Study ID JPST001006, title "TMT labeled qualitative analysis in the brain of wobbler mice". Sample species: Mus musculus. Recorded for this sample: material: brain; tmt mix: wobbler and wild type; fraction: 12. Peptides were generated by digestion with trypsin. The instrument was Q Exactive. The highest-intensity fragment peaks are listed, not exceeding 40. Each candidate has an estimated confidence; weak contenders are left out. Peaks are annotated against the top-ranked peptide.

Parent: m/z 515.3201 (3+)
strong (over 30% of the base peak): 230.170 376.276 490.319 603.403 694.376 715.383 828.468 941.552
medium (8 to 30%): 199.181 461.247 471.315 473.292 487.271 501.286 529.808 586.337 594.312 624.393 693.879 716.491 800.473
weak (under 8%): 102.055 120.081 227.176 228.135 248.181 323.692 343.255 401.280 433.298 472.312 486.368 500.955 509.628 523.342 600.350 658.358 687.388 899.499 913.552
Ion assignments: y2 = 490.319 | b4 = 715.383 | b5 = 828.468 | y3 = 603.403 | intact tag = 230.170 | y1 = 376.276 | b6 = 941.552 | b3 = 586.337 | y2-NH3 = 473.292 | a5 = 800.473 | y4 = 716.491 | internal LL-CO = 199.181 | b2 = 471.315 | b1 = 343.255 | a4 = 687.388 | imm(E) = 102.055 | a6 = 913.552 | internal LL = 227.176 | y2-H2O = 472.312 | internal LN = 228.135
Likeliest peptide: [+229.1629]-LQDELLLNK[+229.1629]
Chance of being right: 99%
Theoretical neutral mass: 1542.9387 Da; Share of listed intensity explained: 75%; Cleavages seen: 8 of 8; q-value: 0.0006